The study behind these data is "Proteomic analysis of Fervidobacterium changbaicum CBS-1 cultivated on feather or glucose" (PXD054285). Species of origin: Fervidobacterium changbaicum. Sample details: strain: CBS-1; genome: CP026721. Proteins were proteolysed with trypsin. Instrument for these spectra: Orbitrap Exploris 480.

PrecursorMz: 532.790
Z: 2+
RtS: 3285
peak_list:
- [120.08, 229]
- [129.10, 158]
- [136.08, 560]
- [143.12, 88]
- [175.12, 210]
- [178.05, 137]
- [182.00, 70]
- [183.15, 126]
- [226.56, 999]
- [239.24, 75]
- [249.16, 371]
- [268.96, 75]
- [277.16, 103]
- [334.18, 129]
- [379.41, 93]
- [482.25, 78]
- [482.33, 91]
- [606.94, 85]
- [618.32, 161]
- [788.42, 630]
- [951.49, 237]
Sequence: IYGITNLDR 99%
Chemical formula: C47H77N13O15
Calculated monoisotopic mass: 1063.5662 Da
Intensity explained: 51%
From protein: PLP-dependent aminotransferase family protein (CBS1_01045, A0ABX5QUP2)
Species: Fervidobacterium changbaicum
Observed mass: 1063.565 Da
Stretches of unproven order: T5-D8
Assigned peaks: 788.42 = y7, 136.08 = Y immonium, 249.16 = a2, 951.49 = y8, 175.12 = y1, 618.32 = y5, 334.18 = b3, 277.16 = b2